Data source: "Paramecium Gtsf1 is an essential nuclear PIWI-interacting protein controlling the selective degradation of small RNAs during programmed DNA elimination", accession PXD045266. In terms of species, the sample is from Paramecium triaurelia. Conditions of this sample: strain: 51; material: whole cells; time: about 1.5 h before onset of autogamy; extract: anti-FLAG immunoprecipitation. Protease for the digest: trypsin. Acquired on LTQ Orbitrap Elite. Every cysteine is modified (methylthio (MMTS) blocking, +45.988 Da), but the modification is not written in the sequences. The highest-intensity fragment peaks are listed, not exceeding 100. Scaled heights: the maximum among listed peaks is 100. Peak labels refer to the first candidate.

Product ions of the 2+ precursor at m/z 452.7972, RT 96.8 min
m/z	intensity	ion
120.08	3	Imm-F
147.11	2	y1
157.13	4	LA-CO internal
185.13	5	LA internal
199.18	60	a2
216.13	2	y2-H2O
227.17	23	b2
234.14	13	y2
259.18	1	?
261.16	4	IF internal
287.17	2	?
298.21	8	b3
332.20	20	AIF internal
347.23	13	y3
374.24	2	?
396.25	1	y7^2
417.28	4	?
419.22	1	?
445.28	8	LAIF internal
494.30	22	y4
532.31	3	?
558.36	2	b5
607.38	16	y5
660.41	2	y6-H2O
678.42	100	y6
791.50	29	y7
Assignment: LLAIFLSK
P(correct): 0.99
Formula: C45H77N9O10
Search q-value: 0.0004